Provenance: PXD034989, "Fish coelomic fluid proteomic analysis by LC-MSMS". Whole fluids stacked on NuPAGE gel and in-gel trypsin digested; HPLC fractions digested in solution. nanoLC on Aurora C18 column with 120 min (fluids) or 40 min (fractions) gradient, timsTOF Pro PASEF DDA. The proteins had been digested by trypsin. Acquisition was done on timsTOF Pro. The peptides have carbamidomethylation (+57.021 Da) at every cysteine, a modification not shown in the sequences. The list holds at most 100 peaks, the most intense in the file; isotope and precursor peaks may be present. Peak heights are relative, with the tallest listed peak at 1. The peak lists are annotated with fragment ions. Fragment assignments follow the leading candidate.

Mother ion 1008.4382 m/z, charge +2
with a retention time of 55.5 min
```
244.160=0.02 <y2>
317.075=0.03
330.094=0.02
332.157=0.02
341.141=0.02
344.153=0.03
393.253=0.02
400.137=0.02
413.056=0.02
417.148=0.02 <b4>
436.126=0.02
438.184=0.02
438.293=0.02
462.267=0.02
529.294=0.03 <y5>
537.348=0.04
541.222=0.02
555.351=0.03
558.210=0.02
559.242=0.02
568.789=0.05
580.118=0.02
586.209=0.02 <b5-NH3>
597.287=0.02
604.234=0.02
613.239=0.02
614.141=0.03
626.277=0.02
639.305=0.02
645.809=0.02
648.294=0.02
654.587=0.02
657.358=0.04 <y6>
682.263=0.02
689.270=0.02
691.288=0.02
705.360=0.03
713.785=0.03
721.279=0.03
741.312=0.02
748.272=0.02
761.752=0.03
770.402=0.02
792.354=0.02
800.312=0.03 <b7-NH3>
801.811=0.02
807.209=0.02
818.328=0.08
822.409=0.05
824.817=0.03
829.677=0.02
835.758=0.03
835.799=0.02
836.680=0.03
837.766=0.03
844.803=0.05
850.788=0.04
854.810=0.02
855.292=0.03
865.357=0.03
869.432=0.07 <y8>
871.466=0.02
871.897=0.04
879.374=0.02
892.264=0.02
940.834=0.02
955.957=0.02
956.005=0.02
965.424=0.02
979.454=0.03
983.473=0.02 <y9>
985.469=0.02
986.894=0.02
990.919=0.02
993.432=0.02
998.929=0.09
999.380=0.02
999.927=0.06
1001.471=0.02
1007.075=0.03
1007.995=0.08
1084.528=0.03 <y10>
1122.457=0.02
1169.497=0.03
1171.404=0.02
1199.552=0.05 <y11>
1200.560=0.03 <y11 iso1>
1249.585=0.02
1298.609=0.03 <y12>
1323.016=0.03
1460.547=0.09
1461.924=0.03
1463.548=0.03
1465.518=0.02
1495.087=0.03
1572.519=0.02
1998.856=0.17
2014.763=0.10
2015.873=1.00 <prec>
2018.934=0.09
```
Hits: {"QGCAWDVDTNPDQGLDPK": "fairly confident"}
Precursor error: -3.6 ppm
Cleavages seen: 9 of 17
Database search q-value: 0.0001